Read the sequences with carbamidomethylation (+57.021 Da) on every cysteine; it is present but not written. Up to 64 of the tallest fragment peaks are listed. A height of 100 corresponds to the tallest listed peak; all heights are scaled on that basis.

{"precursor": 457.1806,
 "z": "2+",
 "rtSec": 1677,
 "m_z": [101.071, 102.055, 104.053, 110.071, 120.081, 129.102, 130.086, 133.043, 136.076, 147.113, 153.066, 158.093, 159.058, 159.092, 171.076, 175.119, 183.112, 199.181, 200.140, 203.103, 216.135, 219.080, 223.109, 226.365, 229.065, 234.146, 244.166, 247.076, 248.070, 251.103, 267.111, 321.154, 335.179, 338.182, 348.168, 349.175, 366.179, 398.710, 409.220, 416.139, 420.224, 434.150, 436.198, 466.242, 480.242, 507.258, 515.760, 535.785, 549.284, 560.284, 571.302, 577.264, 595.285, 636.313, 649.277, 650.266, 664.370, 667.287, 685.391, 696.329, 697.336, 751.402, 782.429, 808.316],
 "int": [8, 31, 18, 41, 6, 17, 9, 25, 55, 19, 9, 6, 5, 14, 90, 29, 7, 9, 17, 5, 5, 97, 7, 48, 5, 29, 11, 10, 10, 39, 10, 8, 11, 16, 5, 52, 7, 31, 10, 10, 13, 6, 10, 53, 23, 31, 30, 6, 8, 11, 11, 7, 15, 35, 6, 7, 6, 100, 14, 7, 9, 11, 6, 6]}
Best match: DMCSWSK, probability 0.99
Molecular formula: C37H56N10O13S2; Monoisotopic mass: 912.3470 Da; Error: -0.4 ppm; Bond coverage: 5 of 6; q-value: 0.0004; Protein match: Unconventional myosin-Va (MYO5A, Q9Y4I1); Residues: 1709-1715; Observed mass: 912.347 Da; Residues whose order the peaks leave open: D1-M2
Ions assigned: Imm-M (104.053), y1-H2O (129.102), y1-NH3 (130.086), Imm-C(cam) (133.043), y1 (147.113), Imm-W (159.092), y2-H2O (216.135), a2 (219.080), b2-H2O (229.065), y2 (234.146), b2 (247.076), int CSW-H2O (416.139), y3 (420.224), int CSW (434.150), y4 (507.258), y5-H2O (649.277), y5-NH3 (650.266), y5 (667.287)
Probable co-eluting peptide: HEVPPHVYAVTEGAYR (4+, m/z 456.98): y1 (175.119), b2 (267.111), y2 (338.182), b3 (366.179), y3 (409.220), y4 (466.242), b5 (560.284), y5 (595.285), y6 (696.329)

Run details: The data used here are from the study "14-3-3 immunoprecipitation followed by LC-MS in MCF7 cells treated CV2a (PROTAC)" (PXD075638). Species: Homo sapiens. Recorded for this sample: strain: MCF7; material: cells; extract: pan-14-3-3 immunoprecipitation. Enzymatic digestion was performed using trypsin. MS2 spectra: HCD, acquired on Orbitrap Exploris 480.